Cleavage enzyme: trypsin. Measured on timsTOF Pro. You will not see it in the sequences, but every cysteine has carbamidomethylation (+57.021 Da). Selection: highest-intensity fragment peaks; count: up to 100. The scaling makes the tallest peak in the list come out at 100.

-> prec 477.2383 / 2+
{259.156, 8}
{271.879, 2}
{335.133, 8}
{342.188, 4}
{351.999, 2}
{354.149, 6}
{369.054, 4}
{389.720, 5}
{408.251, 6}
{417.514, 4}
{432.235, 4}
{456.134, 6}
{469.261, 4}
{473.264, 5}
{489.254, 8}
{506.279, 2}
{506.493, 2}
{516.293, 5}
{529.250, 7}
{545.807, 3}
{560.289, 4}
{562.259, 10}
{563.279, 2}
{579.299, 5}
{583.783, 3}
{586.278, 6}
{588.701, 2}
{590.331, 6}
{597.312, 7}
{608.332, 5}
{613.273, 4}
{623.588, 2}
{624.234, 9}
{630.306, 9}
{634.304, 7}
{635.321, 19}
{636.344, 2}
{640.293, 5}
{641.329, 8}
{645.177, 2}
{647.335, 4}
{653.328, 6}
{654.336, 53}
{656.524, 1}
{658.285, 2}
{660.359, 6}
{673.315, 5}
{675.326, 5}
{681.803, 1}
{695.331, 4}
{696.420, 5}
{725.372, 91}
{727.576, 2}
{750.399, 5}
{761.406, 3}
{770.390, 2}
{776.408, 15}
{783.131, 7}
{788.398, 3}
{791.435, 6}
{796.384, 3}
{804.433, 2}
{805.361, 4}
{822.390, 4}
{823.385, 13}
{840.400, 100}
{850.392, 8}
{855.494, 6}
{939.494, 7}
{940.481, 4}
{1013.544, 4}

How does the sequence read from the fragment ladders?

Converting the precursor at m/z 477.2383 (2+) to neutral mass gives 952.462 Da.

From a start of water plus a proton (19.018), the y ions read from the C-terminal end:
y? 469.261: +450.243 = an open gap
y? 597.312: +128.051 = Q
y? 654.336: +57.024 = G
y? 725.372: +71.036 = A
y? 840.400: +115.028 = D
Going from the last y ion to the whole peptide (MH+): 113.07 = L/I

The b ladder begins at 1.007 (a proton) and is read from the N-terminus:
b? 641.329: +640.322 = an open gap
b? 788.398: +147.069 = F
Beyond the last b ion, up to the whole peptide (MH+, less water): 147.06 = F

The complement of y 469.261 lies 156.11 from b 641.329: R

LDAGQRFF is the matched peptide, and its calculated mass is 952.477 Da. The ladders do not distinguish L from I.

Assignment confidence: very high, 99%
Assignments:
469.261: y3
597.312: y4
654.336: y5
725.372: y6
840.400: y7
641.329: b6
788.398: b7
579.299: y4-H2O
822.390: y7-H2O
823.385: y7-NH3
770.390: b7-H2O
342.188: internal GQR
432.235: internal QRF
489.254: internal GQRF